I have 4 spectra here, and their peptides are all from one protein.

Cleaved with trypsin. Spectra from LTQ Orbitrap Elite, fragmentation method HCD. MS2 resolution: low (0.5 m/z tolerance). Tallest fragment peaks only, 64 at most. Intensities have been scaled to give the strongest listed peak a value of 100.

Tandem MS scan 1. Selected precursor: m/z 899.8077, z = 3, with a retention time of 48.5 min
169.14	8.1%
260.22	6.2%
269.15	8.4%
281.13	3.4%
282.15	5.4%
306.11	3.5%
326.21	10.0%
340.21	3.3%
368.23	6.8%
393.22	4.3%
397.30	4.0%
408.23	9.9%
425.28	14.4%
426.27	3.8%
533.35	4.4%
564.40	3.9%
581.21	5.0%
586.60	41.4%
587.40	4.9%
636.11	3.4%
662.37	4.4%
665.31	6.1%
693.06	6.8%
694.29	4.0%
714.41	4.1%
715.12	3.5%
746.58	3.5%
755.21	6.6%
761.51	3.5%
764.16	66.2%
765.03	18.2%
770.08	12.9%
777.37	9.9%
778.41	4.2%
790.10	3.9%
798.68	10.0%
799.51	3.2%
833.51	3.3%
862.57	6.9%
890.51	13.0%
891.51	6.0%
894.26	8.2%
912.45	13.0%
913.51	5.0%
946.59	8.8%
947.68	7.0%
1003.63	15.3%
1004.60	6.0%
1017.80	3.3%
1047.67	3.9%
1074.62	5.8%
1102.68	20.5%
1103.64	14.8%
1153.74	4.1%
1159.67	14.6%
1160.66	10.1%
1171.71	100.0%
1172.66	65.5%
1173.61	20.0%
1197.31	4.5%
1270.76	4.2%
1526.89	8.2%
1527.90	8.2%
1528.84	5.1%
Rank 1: AAYSSGKPAIGVGPGNVPAIIDESADIK - confident, 99%
Peak labels: y2 (260.22) | b6^2+ (269.15) | b3 (306.11) | b4 (393.22) | y5 (533.35) | y11^2+ (586.60) | y12^2+ (636.11) | y6 (662.37) | b7 (665.31) | y13^2+ (693.06) | b16^2+ (714.41) | b17^2+ (764.16) | y15^2+ (770.08) | y7 (777.37) | y7 iso1 (778.41) | y16^2+ (798.68) | b9 (833.51) | y8 (890.51) | y8 iso1 (891.51) | parent-18^3+ (894.26) | b10 (946.59) | y9 or b11 (1003.63) | b12 (1102.68) | b12 iso1 (1103.64) | b13 (1159.67) | b13 iso1 (1160.66) | y11 (1171.71) | y11 iso1 (1172.66) | y12 (1270.76) | b17 (1526.89) | b17 iso1 (1527.90)

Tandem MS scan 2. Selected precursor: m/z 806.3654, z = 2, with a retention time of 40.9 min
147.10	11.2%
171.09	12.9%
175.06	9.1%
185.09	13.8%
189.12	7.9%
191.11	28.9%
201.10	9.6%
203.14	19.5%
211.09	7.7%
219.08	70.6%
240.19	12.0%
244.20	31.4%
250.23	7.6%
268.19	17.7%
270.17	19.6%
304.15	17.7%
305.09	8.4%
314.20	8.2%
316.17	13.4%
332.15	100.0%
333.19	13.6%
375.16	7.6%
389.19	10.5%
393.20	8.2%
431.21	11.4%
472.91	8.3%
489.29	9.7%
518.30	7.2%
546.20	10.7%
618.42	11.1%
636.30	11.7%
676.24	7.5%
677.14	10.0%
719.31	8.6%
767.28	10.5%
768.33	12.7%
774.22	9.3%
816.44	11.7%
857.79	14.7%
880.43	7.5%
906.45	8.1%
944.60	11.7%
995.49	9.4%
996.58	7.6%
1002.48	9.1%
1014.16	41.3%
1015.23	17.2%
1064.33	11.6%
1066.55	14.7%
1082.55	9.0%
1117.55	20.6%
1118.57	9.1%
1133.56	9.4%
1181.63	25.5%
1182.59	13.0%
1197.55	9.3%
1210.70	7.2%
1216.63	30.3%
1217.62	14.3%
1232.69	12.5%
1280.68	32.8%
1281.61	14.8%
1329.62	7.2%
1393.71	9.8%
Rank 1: M[Oxidation]AIVDADLMM[Oxidation]NMPK - fairly confident, 95%
Peak labels: y1 (147.10) | a2 (191.11) | b2-18 (201.10) | b2 (219.08) | y2 (244.20) | a3 (304.15) | b3-18 (314.20) | b3 (332.15) | y3 (375.16) | b4 (431.21) | y4 (489.29) | a5 (518.30) | b5 (546.20) | y5-18 (618.42) | y5 (636.30) | y6 (767.28) | y7 (880.43) | y8 (995.49) | y9 (1066.55) | y10 (1181.63) | y10 iso1 (1182.59) | y11 (1280.68) | y11 iso1 (1281.61) | y12 (1393.71)

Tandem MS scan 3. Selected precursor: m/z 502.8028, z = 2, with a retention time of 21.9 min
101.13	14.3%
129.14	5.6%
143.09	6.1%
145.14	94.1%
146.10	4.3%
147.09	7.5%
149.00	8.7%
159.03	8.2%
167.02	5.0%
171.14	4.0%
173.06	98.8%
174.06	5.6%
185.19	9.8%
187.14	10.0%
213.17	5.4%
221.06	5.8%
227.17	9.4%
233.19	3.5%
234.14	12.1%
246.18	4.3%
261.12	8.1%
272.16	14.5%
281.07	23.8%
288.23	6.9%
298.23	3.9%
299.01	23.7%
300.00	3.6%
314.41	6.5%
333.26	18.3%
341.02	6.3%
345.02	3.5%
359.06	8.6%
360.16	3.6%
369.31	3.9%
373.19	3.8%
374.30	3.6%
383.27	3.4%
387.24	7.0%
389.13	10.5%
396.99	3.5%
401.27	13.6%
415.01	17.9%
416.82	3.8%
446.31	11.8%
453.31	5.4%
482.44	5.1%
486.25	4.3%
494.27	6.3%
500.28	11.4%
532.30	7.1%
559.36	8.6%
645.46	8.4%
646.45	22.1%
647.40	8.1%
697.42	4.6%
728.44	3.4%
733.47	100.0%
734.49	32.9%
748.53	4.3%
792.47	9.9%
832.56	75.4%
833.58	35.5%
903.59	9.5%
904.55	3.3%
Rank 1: TAVSSIIVSK - confident, 99%
Peak labels: y1-18 (129.14) | a2 (145.14) | y1 (147.09) | b2 (173.06) | y2 (234.14) | b3 (272.16) | y3 (333.26) | y8^2+ (416.82) | y4 (446.31) | y5 or b6 (559.36) | y6 (646.45) | y6 iso1 (647.40) | y7 (733.47) | y7 iso1 (734.49) | y8 (832.56) | y8 iso1 (833.58) | y9 (903.59) | y9 iso1 (904.55)

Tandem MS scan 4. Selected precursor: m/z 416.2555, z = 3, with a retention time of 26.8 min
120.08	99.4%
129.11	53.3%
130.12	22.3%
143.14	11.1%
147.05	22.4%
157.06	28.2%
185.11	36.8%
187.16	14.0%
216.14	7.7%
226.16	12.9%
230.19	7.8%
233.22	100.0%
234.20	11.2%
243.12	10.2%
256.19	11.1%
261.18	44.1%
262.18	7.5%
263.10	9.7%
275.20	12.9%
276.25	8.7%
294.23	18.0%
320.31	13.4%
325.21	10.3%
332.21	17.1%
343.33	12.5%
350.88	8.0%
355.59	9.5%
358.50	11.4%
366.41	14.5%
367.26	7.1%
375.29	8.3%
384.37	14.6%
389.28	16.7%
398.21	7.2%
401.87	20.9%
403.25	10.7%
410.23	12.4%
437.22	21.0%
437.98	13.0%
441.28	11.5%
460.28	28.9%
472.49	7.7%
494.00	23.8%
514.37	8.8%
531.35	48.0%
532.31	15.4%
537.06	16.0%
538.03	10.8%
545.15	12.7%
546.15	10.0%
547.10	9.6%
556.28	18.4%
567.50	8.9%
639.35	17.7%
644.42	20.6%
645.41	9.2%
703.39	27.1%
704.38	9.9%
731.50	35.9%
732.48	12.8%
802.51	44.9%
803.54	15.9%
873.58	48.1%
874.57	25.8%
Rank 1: IFLAASLAANKK - confident, 99%
Peak labels: imm(F) (120.08) | y1-18 (129.11) | y1 (147.05) | a2 (233.22) | b2 (261.18) | y2 (275.20) | y7^2+ (366.41) | y3 (389.28) | y8^2+ (401.87) | y9^2+ (437.22) | y4 (460.28) | y10^2+ (494.00) | y5-17 (514.37) | y5 (531.35) | y5 iso1 (532.31) | y11^2+ (567.50) | y6 (644.42) | y6 iso1 (645.41) | y7 (731.50) | y7 iso1 (732.48) | y8 (802.51) | y8 iso1 (803.54) | y9 (873.58) | y9 iso1 (874.57)

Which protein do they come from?
Aldehyde-alcohol dehydrogenase (Ccel_3198, B8I0G2, Ruminiclostridium cellulolyticum).

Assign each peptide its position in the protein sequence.
IFLAASLAANKK (39-50), AAYSSGKPAIGVGPGNVPAIIDESADIK (204-231), TAVSSIIVSK (232-241), MAIVDADLMMNMPK (635-648).

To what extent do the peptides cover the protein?
Of 867 residues, they cover 64 (7%).